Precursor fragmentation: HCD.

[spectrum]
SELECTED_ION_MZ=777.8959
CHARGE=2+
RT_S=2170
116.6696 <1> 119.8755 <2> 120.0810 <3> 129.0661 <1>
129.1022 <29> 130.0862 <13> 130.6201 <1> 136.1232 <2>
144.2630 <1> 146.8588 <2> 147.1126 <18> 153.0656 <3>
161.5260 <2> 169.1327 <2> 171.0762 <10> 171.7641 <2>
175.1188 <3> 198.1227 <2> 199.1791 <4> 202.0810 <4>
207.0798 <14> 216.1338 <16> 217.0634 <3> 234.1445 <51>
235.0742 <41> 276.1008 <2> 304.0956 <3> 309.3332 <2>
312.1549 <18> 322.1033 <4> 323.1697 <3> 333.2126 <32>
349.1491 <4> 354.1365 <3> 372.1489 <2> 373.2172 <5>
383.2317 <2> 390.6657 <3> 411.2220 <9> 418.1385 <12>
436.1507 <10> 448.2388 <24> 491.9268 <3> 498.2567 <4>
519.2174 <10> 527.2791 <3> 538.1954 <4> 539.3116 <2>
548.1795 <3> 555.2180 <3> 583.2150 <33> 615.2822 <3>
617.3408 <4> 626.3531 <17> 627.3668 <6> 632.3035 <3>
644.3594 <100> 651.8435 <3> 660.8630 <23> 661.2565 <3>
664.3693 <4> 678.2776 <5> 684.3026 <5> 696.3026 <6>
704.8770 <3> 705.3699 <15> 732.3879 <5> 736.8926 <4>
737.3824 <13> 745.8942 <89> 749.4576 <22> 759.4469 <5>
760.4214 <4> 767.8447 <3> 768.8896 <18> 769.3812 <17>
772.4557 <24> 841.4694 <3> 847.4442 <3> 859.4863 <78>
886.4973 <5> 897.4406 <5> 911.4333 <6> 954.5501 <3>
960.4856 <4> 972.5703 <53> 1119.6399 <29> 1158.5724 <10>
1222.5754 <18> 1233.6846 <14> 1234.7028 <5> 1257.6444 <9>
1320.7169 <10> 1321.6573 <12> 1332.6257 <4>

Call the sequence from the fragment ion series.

The 2+ precursor ion, m/z 777.8959, has neutral mass 1553.777 Da.

Beginning at water plus a proton (19.018), read the y ions from the C-terminus:
y1 147.1126: +128.0948 = K
y2 234.1445: +87.0319 = S
y3 333.2126: +99.0681 = V
y4 448.2388: +115.0262 = D
y6 644.3594: +196.1206 = maybe P + V; order not shown
y7 772.4557: +128.0963 = K
y8 859.4863: +87.0306 = S
y9 972.5703: +113.0840 = L/I
y10 1119.6399: +147.0696 = F
y11 1233.6846: +114.0447 = N
y12 1320.7169: +87.0323 = S
What remains between the final y ion and the whole peptide (MH+)? 234.07 = maybe M(+15.99) + S; order not shown

Reading from the N-terminal end, the b series starts at a proton (1.007):
b2 235.0742: +234.0669 = maybe M(+15.99) + S; order not shown
b3 322.1033: +87.0291 = S
b4 436.1507: +114.0474 = N
b5 583.2150: +147.0643 = F
b6 696.3026: +113.0876 = L/I
b8 911.4333: +215.1307 = maybe K + S; order not shown
b? 1222.5754: +311.1421 = a gap, left open
b? 1321.6573: +99.0819 = V
Subtracting water and the last b ion from MH+: 215.12 = maybe K + S; order not shown

Putting the steps together: <234.0669>SNFLSK<196.1206>DVSK. This is not a full sequence. Read L as L or I.

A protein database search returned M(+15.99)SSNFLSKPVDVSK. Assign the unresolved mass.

234.0669 Da is M(+15.99)S, whose residues add up to 234.067.
196.1206 Da is PV, whose residues add up to 196.121.
Its calculated mass is 1553.776 Da, and the precursor gives 1553.777.

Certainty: confident, 99%
Peak labels:
m/z 644.3594: y6
m/z 745.8942: p-CH4SO++
m/z 859.4863: y8
m/z 972.5703: y9
m/z 234.1445: y2
m/z 235.0742: b2
m/z 583.2150: b5
m/z 333.2126: y3
m/z 1119.6399: y10
m/z 129.1022: y1-H2O
m/z 448.2388: y4
m/z 772.4557: y7
m/z 660.8630: y12++
m/z 768.8896: p-H2O++
m/z 1222.5754: b11
m/z 312.1549: int(PVD)
m/z 147.1126: y1
m/z 769.3812: p-NH3++
m/z 626.3531: y6-H2O
m/z 216.1338: y2-H2O
m/z 1233.6846: y11
m/z 207.0798: a2
m/z 130.0862: y1-NH3
m/z 418.1385: b4-H2O
m/z 1321.6573: b12
m/z 519.2174: b5-CH4SO
m/z 1158.5724: b11-CH4SO
m/z 436.1507: b4
m/z 1320.7169: y12
m/z 171.0762: b2-CH4SO
m/z 411.2220: int(PVDV)
m/z 1257.6444: b12-CH4SO
m/z 696.3026: b6
m/z 911.4333: b8
m/z 617.3408: y11++
m/z 498.2567: int(PVDVS)
m/z 202.0810: int(SN)
m/z 349.1491: int(SNF)
m/z 322.1033: b3
m/z 120.0810: imm(F)
m/z 632.3035: b6-CH4SO
m/z 841.4694: y8-H2O
m/z 217.0634: b2-H2O
m/z 304.0956: b3-H2O
m/z 954.5501: y9-H2O
m/z 372.1489: b4-CH4SO